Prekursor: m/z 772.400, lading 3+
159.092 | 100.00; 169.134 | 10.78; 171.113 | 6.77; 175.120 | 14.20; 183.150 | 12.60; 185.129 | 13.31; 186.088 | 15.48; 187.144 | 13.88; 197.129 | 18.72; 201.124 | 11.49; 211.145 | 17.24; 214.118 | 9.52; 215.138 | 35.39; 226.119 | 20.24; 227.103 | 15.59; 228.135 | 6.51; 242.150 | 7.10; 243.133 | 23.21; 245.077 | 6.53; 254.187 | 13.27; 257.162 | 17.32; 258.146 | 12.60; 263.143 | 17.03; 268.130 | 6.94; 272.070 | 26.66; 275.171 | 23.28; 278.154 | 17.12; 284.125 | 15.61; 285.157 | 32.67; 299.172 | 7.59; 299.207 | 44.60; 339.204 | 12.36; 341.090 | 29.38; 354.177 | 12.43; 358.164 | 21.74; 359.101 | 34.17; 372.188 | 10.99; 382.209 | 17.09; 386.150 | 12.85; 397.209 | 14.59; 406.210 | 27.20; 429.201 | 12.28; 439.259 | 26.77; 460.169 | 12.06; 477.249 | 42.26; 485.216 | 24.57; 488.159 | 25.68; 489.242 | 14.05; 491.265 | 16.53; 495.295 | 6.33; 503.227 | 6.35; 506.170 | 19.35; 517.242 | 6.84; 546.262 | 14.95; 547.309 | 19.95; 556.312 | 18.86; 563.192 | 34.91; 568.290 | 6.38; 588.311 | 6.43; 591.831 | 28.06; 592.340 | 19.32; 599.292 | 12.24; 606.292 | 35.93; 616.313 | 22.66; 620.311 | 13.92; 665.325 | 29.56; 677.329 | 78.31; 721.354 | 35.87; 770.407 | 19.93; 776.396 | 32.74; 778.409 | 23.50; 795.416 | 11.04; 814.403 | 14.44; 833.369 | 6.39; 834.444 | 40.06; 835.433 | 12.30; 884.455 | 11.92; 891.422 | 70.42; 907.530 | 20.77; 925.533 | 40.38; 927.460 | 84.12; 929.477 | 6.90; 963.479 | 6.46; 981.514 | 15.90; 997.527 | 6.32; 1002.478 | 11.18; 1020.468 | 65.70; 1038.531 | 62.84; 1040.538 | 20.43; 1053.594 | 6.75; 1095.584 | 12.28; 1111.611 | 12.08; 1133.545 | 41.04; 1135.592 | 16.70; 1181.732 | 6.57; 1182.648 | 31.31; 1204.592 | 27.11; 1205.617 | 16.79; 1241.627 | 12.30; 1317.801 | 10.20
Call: (cam)-IKPLLDSTWALEDVAEAMQK (prob. 0.60); alternatively IK(cam)PLLDSTWALEDVAEAMQK (prob. 0.10)
The doubt is over which residue is modified.
Neutral mass: 2314.178 Da
Matched peaks (first sequence): {"159.092": "imm W", "171.113": "b1", "257.162": "y2-H2O", "258.146": "y2-NH3", "275.171": "y2", "299.207": "b2", "358.164": "LED internal", "406.210": "y3", "429.201": "ALED internal", "477.249": "y4", "547.309": "b9-H2O++", "556.312": "b9++", "591.831": "b10++", "606.292": "y5", "677.329": "y6", "770.407": "b13++", "776.396": "y7", "891.422": "y8", "907.530": "b8-H2O", "925.533": "b8", "1020.468": "y9", "1111.611": "b9", "1133.545": "y10", "1182.648": "b10", "1204.592": "y11"}

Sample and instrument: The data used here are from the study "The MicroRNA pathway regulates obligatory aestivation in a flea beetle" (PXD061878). The sample under study is from Psylliodes chrysocephalus. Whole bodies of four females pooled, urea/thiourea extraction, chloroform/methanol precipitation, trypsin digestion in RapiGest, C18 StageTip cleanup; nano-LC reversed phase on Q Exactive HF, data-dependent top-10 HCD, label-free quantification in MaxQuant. Experimental condition: material: whole body, adult females (pool of 4). Cleavage enzyme: trypsin. Dissociation method: HCD.